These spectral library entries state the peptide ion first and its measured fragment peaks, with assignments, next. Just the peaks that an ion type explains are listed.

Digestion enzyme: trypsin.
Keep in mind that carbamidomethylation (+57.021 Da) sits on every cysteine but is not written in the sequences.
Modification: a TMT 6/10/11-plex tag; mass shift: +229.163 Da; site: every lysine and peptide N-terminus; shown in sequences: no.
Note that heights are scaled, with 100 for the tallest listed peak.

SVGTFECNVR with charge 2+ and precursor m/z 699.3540
112.087 3 imm. R-NH3
120.080 31 imm. F
133.042 30 imm. C(cam)
157.107 6 y1-H2O
158.091 26 y1-NH3
159.076 4 internal GT
175.118 100 y1
186.123 11 internal NV-CO
214.120 5 internal NV
230.170 79 cleaved tag
249.124 2 internal TF
257.160 11 y2-NH3
274.186 4 y2
275.081 9 internal CN
289.207 5 a1
317.201 13 b1
371.203 5 y3-NH3
388.273 3 a2
416.270 12 b2
437.148 3 internal FEC
473.289 5 b3
503.191 3 internal ECNV
531.232 2 y4-NH3
546.344 4 a4
548.260 19 y4
574.338 17 b4
677.305 5 y5
690.349 19 precursor-H2O^2
690.851 22 precursor-NH3^2
693.409 8 a5
721.406 17 b5
822.454 5 a6
824.367 10 y6
850.448 24 b6
925.412 4 y7
982.442 24 y8
1010.478 4 b7
1081.510 12 y9
1124.521 11 b8
1223.586 4 b9
Estimated confidence: 99%

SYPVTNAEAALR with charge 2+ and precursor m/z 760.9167
112.086 12 imm. R-NH3
136.075 21 imm. Y
157.135 18 internal AL-CO
158.093 26 y1-NH3
169.132 23 internal PV-CO
173.091 6 internal AE-CO
175.118 100 y1
185.128 11 internal AL
197.127 18 internal PV
201.087 8 internal AE
216.097 5 internal TN
230.169 36 cleaved tag
289.212 8 a1
317.203 9 b1
342.210 10 y3-NH3
430.270 14 y4
452.271 18 a2
462.260 4 b2-H2O
480.265 65 b2
559.321 7 y5
577.313 6 b3
602.819 8 y11^2
676.384 35 b4
744.398 10 y7
751.909 10 precursor-H2O^2
752.417 12 precursor-NH3^2
777.435 16 b5
891.470 16 b6
944.519 11 y9
962.508 7 b7
1041.566 70 y10
1091.562 7 b8
1204.636 6 y11
1233.643 6 b10
Estimated confidence: 99%

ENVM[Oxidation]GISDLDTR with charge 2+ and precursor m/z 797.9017
112.086 2 imm. R-NH3
158.091 7 y1-NH3
175.118 23 y1
189.086 2 internal DT-CO
201.122 1 internal IS
217.081 2 internal DT
229.118 1 internal DL
230.169 14 cleaved tag
258.156 1 y2-H2O
259.140 11 y2-NH3
276.166 96 y2
331.219 2 a1
359.213 3 b1
473.254 2 b2
504.277 8 y4
544.328 11 a3
572.321 3 b3
655.361 2 b4-CH4SO
689.312 1 y6-NH3
706.336 1 y6
712.379 1 b5-CH4SO
719.357 2 b4
765.903 100 precursor-CH4SO^2
776.378 1 b5
788.894 5 precursor-H2O^2
825.467 1 b6-CH4SO
876.440 3 y8
889.468 2 b6
959.479 2 y9-CH4SO
1023.476 1 y9
1027.524 3 b8-CH4SO
1091.524 4 b8
1172.587 1 y11-CH4SO
1236.588 1 y11
1255.638 4 b10-CH4SO
1319.632 5 b10
Estimated confidence: 99%

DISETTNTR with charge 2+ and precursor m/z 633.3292
158.092 35 y1-NH3
175.118 100 y1
198.085 5 internal TN-H2O
216.097 18 internal TN
230.170 42 cleaved tag
276.166 4 y2
345.196 35 b1
373.177 4 y3-NH3
430.281 9 a2
458.276 18 b2
474.229 5 y4-NH3
545.310 18 b3
592.298 16 y5
624.324 31 precursor-H2O^2
646.356 8 a4
674.354 34 b4
721.346 11 y6
747.404 6 a5
757.393 9 b5-H2O
775.399 29 b5
808.382 29 y7
858.447 17 b6-H2O
876.448 28 b6
921.463 51 y8
973.477 6 b7-NH3
990.493 20 b7
Estimated confidence: 99%